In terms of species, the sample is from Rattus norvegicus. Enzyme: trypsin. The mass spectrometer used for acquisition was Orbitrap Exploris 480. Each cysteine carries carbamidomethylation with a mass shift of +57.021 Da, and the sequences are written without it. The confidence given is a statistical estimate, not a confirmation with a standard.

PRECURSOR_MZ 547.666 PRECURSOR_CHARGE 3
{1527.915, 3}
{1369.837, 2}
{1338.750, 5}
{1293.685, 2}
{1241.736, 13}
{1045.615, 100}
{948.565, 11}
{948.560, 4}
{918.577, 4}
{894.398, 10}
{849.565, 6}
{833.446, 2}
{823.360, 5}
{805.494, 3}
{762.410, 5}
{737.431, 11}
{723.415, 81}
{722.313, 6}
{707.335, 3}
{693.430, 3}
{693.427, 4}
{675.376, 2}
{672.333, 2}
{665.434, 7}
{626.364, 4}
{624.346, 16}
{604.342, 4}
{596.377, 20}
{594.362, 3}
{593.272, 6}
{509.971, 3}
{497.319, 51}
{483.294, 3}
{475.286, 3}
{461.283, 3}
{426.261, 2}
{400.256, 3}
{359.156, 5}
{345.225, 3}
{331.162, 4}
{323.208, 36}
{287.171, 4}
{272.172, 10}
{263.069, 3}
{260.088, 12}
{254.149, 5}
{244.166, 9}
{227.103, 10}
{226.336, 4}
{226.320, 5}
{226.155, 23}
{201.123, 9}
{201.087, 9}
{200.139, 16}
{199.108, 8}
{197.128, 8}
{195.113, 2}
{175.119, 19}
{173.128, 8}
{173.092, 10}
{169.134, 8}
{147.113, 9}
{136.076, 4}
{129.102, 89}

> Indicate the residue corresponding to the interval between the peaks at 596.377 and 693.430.
Subtraction gives 97.053, which matches the residue mass of proline (P) (97.053).

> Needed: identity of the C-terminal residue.
Arginine, symbol R.

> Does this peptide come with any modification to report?
No reportable modification.

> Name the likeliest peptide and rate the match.
1. LSAKPVPPKPEPKPR 99%

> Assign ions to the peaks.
{"internal-PV-CO": 169.134, "a2": 173.128, "y1": 175.119, "internal-PP": 195.113, "internal-PV": 197.128, "internal-PE-CO": 199.108, "internal-AK": 200.139, "b2": 201.123, "internal-KP": 226.155, "internal-PE": 227.103, "a3": 244.166, "b3-H2O": 254.149, "y2": 272.172, "internal-SAK": 287.171, "internal-PPK": 323.208, "b4": 400.256, "y7++": 426.261, "y4": 497.319, "y14+++": 509.971, "b6": 596.377, "y5": 626.364, "a7": 665.434, "b7": 693.430, "y6": 723.415, "b9": 918.577, "y8": 948.560, "y9": 1045.615, "b12": 1241.736, "y14": 1527.915}
Probable co-eluting peptide: SGDVIYTGRK, charge 2, m/z 548.29; its peaks: y1 147.113, b3 260.088, b4 359.156, y4 461.283, y5 624.346, y6 737.431